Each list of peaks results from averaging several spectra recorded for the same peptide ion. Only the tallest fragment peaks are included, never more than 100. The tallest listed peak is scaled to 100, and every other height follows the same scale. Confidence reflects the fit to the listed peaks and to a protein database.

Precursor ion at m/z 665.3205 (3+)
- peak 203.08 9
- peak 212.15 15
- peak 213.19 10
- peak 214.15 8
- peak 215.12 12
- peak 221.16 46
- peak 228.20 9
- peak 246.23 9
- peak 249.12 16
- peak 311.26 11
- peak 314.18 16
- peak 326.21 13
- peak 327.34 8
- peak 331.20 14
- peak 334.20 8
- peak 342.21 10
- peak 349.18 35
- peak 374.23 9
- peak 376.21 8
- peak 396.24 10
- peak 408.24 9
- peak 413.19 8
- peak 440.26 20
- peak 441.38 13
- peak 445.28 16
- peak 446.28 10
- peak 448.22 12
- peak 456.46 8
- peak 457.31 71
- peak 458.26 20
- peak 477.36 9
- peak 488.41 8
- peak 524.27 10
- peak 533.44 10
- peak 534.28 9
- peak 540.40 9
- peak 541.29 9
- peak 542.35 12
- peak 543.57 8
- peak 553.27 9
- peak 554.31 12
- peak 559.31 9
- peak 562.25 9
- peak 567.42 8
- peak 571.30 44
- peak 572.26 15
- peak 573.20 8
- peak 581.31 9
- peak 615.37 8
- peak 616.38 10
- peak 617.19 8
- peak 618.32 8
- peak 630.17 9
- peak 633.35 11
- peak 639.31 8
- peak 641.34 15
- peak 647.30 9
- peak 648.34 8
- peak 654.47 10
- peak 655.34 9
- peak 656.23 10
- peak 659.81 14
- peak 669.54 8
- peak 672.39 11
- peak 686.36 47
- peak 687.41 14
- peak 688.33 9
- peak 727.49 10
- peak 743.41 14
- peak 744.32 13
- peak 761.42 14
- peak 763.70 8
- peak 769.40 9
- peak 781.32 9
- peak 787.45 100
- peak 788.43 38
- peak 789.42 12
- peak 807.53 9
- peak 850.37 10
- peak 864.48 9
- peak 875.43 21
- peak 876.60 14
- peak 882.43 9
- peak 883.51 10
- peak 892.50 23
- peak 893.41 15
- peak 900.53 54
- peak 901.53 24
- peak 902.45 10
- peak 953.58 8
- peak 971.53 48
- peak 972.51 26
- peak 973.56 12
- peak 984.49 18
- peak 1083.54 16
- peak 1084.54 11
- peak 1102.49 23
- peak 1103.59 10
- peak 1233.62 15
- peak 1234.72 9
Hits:
- GYQVNAQMMALTDNPNVK, probability 99%
Modifications: none | Calculated mass: 1992.9397 Da | Organism: Escherichia coli | Order taken from the database: G1-Y2, P15-N16, V17-K18
Peak assignments:
m/z 787.45: y7+
m/z 457.31: y4+
m/z 900.53: y8+
m/z 971.53: y9+
m/z 686.36: y6+
m/z 221.16: b2+
m/z 571.30: y5+
m/z 788.43: y7+ iso1
m/z 349.18: b3+
m/z 972.51: y9+ iso1
m/z 901.53: y8+ iso1
m/z 892.50: b8+
m/z 1102.49: y10+
m/z 458.26: y4+ iso1
m/z 440.26: y4-NH3+
m/z 1233.62: y11+
m/z 572.26: y5+ iso1
m/z 893.41: b8+ iso1
m/z 761.42: b7+
m/z 687.41: y6+ iso1
m/z 331.20: b3-H2O+
m/z 743.41: b7-H2O+
m/z 448.22: b4+
m/z 554.31: y5-NH3+
m/z 633.35: b6+
m/z 883.51: y8-NH3+
m/z 1103.59: y10+ iso1
m/z 342.21: y3-H2O+
m/z 203.08: b2-H2O+
m/z 1234.72: y11+ iso1
m/z 769.40: b14++ or y7-H2O+
m/z 246.23: y2+
m/z 562.25: b5+
m/z 228.20: y2-H2O+

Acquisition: The sample originates from Escherichia coli. Precursor fragmentation: HCD. Expect fragment mass errors of up to 0.5 m/z.